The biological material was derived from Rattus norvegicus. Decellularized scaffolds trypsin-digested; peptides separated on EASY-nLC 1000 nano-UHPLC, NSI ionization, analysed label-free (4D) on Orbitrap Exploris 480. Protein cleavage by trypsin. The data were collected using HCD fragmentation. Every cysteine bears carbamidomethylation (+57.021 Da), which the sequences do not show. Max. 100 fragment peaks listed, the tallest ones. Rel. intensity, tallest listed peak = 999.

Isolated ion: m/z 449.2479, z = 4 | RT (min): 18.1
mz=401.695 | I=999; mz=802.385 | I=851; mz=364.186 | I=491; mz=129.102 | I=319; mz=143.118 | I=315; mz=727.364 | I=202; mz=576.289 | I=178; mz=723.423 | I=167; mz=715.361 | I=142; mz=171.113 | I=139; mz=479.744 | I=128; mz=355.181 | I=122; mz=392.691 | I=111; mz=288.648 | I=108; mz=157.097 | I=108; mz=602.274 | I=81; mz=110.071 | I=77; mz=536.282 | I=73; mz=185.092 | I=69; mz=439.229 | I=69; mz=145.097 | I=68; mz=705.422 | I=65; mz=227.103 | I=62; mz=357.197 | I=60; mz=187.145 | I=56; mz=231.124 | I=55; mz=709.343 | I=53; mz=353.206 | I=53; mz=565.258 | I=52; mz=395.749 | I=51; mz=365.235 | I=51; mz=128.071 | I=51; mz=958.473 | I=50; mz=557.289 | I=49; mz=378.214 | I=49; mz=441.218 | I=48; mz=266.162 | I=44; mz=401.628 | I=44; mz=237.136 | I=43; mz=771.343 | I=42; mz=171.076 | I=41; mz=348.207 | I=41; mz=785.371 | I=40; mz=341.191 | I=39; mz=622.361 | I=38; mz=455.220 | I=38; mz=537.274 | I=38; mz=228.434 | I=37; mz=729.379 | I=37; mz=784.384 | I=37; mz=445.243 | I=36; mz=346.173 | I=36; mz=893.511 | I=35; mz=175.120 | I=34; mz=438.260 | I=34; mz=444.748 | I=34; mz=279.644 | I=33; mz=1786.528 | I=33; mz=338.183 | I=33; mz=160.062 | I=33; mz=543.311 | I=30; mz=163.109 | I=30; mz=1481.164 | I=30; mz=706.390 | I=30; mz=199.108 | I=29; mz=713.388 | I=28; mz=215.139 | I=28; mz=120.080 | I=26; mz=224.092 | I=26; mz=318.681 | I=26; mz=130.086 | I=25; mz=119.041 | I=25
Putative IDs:
1. KHVLSGTLGVPEHTYR - 99%
Calculated mass: 1792.9584 Da | Error: +2.3 ppm | Share of listed intensity explained: 65% | Bond coverage: 11 of 15 | Protein: Thy-1 membrane glycoprotein (Thy1, P01830) | Position in protein: 60-75 | Protein's organism: Rattus norvegicus | Residues whose order the peaks leave open: K1-H2, L4-G6, P11-E12
Interpreted peaks:
- 110.071: immonium H
- 129.102: int GV-CO
- 143.118: int LG-CO
- 157.097: int GV
- 171.113: int LG
- 175.120: y1
- 187.145: int TL-CO
- 199.108: int PE-CO
- 215.139: int TL
- 227.103: int PE
- 237.136: int HV
- 266.162: b2
- 279.644: y4-H2O²⁺
- 288.648: y4²⁺
- 338.183: y2
- 348.207: b3-NH3
- 353.206: b7-H2O²⁺
- 365.235: b3
- 392.691: y6-H2O²⁺
- 401.695: y6²⁺
- 438.260: b9-H2O²⁺
- 439.229: y3
- 444.748: prec-H2O⁴⁺
- 479.744: y8²⁺
- 536.282: y9²⁺
- 576.289: y4
- 622.361: b6
- 706.390: b7-NH3
- 723.423: b7
- 784.384: y6-H2O
- 785.371: y6-NH3
- 802.385: y6
- 893.511: b9
- 958.473: y8